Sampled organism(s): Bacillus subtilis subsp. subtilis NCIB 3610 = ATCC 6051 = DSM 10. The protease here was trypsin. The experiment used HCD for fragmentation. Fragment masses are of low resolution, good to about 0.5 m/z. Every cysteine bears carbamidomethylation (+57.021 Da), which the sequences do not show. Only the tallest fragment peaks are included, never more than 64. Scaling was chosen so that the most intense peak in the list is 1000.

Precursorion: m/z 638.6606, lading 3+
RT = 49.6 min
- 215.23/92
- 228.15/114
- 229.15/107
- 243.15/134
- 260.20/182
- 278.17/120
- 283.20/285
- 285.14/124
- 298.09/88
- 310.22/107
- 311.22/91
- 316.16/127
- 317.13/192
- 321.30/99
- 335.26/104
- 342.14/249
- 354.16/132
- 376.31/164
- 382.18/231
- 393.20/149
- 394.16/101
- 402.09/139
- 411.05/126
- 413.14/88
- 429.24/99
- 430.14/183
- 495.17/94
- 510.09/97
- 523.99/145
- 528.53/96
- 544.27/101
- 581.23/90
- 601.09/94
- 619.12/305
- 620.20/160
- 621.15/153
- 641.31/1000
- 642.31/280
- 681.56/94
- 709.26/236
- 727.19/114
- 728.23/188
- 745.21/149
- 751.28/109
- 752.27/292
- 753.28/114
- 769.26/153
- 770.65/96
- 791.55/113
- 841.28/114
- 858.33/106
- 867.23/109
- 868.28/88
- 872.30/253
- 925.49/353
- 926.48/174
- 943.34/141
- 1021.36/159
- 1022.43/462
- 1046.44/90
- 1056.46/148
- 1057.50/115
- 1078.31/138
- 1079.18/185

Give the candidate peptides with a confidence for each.
* SDNIGEEIMGVQPNAVLK: 99%

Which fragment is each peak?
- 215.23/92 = none
- 228.15/114 = none
- 229.15/107 = none
- 243.15/134 = none
- 260.20/182 = y2+
- 278.17/120 = none
- 283.20/285 = none
- 285.14/124 = none
- 298.09/88 = none
- 310.22/107 = none
- 311.22/91 = none
- 316.16/127 = none
- 317.13/192 = b3+
- 321.30/99 = y6++
- 335.26/104 = none
- 342.14/249 = y3-NH3+
- 354.16/132 = none
- 376.31/164 = none
- 382.18/231 = none
- 393.20/149 = none
- 394.16/101 = none
- 402.09/139 = none
- 411.05/126 = none
- 413.14/88 = b4-NH3+ or y4-NH3+
- 429.24/99 = none
- 430.14/183 = y4+ or b4+
- 495.17/94 = b9++
- 510.09/97 = none
- 523.99/145 = b10++
- 528.53/96 = none
- 544.27/101 = y5+
- 581.23/90 = none
- 601.09/94 = none
- 619.12/305 = none
- 620.20/160 = none
- 621.15/153 = none
- 641.31/1000 = y6+
- 642.31/280 = y6+ isotope
- 681.56/94 = none
- 709.26/236 = none
- 727.19/114 = b7-H2O+
- 728.23/188 = b7-NH3+
- 745.21/149 = b7+
- 751.28/109 = none
- 752.27/292 = none
- 753.28/114 = none
- 769.26/153 = y7+ or b15-H2O++
- 770.65/96 = none
- 791.55/113 = none
- 841.28/114 = b8-NH3+
- 858.33/106 = b8+
- 867.23/109 = none
- 868.28/88 = none
- 872.30/253 = none
- 925.49/353 = y9+
- 926.48/174 = y9+ isotope
- 943.34/141 = none
- 1021.36/159 = none
- 1022.43/462 = none
- 1046.44/90 = b10+
- 1056.46/148 = y10+
- 1057.50/115 = y10+ isotope
- 1078.31/138 = none
- 1079.18/185 = none

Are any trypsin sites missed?
No missed cleavages.